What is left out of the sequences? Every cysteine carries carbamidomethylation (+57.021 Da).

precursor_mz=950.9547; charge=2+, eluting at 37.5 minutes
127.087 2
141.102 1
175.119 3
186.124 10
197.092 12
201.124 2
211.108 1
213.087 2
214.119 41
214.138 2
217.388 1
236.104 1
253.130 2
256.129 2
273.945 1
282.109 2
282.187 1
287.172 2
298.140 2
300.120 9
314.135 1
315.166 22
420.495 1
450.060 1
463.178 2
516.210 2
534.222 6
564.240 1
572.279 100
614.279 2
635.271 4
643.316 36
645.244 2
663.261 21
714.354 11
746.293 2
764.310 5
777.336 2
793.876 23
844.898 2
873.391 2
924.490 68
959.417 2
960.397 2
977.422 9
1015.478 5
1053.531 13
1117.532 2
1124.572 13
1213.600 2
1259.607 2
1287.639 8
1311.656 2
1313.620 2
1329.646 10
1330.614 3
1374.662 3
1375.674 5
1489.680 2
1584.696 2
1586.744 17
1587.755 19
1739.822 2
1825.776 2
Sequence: NVTPN[+0.9840]SYAEPLAAPGGGER
Conf.: 99%
Modifications: deamidation on N5; Formula: C81H125N23O30; Calculated mass: 1899.8963 Da; Cleavages seen: 12 of 18; Observed mass: 1899.895 Da; Order not shown by the fragments: N1-V2, P10-L11, P14-E18
Fragment matches: 175.119 y1, 186.124 a2, 197.092 b2-NH3, 201.124 int(VT), 213.087 int(PN[+0.9840]), 214.119 b2, 282.109 int(PN[+0.9840]S-H2O), 287.172 a3, 298.140 b3-NH3, 300.120 int(PN[+0.9840]S), 314.135 int(TPN[+0.9840]), 315.166 b3, 534.222 int(PN[+0.9840]SYA), 572.279 y6, 614.279 b6, 643.316 y7, 663.261 int(PN[+0.9840]SYAE), 714.354 y8, 777.336 b7, 793.876 y16^2+, 924.490 y10, 959.417 b9-H2O, 960.397 b9-NH3, 977.422 b9, 1053.531 y11, 1124.572 y12, 1287.639 y13, 1374.662 y14, 1489.680 y15, 1586.744 y16, 1587.755 y16 isotope

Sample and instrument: Sample organism: Homo sapiens. The protease used was trypsin. Fragmentation technique: HCD.